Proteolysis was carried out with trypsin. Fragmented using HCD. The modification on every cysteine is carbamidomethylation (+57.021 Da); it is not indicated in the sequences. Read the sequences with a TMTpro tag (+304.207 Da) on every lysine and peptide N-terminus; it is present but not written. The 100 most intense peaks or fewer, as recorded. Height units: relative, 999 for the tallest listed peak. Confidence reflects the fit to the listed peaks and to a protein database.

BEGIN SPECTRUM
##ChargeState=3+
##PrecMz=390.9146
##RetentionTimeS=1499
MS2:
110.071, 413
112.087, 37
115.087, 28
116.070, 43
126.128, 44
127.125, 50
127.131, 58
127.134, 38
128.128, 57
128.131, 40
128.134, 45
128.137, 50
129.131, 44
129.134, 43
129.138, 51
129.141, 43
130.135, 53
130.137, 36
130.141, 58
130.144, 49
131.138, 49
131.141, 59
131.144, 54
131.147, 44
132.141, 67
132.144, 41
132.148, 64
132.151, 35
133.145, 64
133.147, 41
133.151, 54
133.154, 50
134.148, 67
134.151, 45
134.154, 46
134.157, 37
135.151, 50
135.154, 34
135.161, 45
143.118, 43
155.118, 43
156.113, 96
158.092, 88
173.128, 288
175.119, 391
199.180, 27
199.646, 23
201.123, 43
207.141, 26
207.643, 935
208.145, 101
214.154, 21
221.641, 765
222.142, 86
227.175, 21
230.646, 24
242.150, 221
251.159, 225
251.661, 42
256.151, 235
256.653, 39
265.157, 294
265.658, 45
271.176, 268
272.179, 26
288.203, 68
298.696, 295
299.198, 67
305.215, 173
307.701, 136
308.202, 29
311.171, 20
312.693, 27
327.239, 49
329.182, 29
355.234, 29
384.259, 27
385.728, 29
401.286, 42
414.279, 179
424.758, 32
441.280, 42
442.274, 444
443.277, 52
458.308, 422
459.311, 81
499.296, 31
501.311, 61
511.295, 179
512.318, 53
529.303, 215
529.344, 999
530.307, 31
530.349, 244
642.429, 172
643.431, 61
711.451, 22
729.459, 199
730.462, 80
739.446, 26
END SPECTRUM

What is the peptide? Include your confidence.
{"HSIAGIIR": "99%"}

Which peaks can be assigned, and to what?
175.119 y1, 288.203 y2, 401.286 y3, 458.308 y4, 529.344 y5, 642.429 y6, 729.459 y7, 442.274 b1, 221.641 b1²⁺, 529.303 b2, 265.157 b2²⁺, 385.728 b5²⁺, 158.092 y1-NH3, 271.176 y2-NH3, 384.259 y3-NH3, 441.280 y4-NH3, 512.318 y5-NH3, 711.451 y7-H2O, 511.295 b2-H2O, 256.151 b2-H2O²⁺, 312.693 b3-H2O²⁺, 414.279 a1, 501.311 a2, 173.128 int(SI-CO), 199.180 int(II-CO), 201.123 int(SI), 227.175 int(II), 242.150 int(IAG), 329.182 int(SIAG), 355.234 int(IAGI), 110.071 imm. H, 112.087 imm. R-NH3, 305.215 cleaved tag, 126.128 reporter ion, 127.125 reporter ion, 127.131 reporter ion, 127.134 reporter ion, 128.128 reporter ion, 128.131 reporter ion, 128.134 reporter ion, 128.137 reporter ion, 129.131 reporter ion, 129.134 reporter ion, 129.138 reporter ion, 129.141 reporter ion, 130.135 reporter ion, 130.137 reporter ion, 130.141 reporter ion, 130.144 reporter ion, 131.138 reporter ion, 131.141 reporter ion, 131.144 reporter ion, 131.147 reporter ion, 132.141 reporter ion, 132.144 reporter ion, 132.148 reporter ion, 132.151 reporter ion, 133.145 reporter ion, 133.147 reporter ion, 133.151 reporter ion, 133.154 reporter ion, 134.148 reporter ion, 134.151 reporter ion, 134.154 reporter ion, 134.157 reporter ion, 135.151 reporter ion, 135.154 reporter ion, 135.161 reporter ion, 222.142 b1²⁺ M+1, 256.653 b2-H2O²⁺ M+1, 265.658 b2²⁺ M+1, 272.179 y2-NH3 M+1, 443.277 b1 M+1, 459.311 y4 M+1, 530.307 b2 M+1, 530.349 y5 M+1, 643.431 y6 M+1, 730.462 y7 M+1

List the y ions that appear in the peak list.
y1, y2, y3, y4, y5, y6 and y7.

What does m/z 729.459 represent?
At m/z 729.459: y7, corresponding to the last 7 residues (SIAGIIR), charge 1+.